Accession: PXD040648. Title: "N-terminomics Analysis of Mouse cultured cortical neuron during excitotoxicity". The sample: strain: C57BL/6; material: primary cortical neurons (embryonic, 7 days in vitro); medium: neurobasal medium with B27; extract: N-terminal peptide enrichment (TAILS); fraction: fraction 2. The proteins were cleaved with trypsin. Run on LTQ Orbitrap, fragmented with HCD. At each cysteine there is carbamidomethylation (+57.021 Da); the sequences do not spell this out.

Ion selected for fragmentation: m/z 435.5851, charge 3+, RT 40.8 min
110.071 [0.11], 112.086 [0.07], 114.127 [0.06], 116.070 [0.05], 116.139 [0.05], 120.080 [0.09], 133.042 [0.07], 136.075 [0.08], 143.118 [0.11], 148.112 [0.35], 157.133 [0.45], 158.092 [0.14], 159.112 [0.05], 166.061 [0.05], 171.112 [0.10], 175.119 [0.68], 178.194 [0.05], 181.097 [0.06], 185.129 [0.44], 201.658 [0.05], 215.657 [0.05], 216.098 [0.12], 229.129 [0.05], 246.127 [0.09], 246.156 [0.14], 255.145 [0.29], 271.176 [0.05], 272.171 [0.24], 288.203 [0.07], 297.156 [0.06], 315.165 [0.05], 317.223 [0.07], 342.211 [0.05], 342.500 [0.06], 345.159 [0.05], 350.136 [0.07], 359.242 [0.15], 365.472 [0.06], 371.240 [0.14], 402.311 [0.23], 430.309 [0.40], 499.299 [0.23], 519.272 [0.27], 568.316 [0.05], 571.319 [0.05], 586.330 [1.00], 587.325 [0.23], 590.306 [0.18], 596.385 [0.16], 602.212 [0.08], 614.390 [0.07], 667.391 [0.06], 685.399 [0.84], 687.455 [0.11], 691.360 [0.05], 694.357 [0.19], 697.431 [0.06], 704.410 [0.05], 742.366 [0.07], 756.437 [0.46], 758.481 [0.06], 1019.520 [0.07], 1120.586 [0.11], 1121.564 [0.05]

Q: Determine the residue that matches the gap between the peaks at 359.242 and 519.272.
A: Gap of 160.030 observed, consistent with residue mass 160.031 for cysteine (C) with carbamidomethylation.

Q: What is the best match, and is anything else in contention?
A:
#1 [Dimethyl:2H(4)]-ARGLPSTACLAR: good, 90%

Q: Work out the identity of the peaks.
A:
- 175.119: y1+
- 246.156: y2+
- 359.242: y3+
- 519.272: y4+
- 590.306: y5+
- 691.360: y6+
- 317.223: b3+
- 430.309: b4+
- 215.657: b4++
- 614.390: b6+
- 158.092: y1-NH3+
- 229.129: y2-NH3+
- 342.211: y3-NH3+
- 596.385: b6-H2O+
- 697.431: b7-H2O+
- 402.311: a4+
- 345.159: internal-ACL
- 112.086: imm. R-NH3
- 133.042: imm. C(cam)

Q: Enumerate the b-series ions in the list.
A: b3, b4 and b6.

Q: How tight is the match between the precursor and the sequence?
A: By calculation the m/z is 435.5850, which means an error of +0.2 ppm.

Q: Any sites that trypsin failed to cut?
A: The missed-cleavage count is 1, with no cut after R2.

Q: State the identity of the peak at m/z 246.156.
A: The ion observed at m/z 246.156 is y2+. It represents the last 2 residues (AR), charge 1+.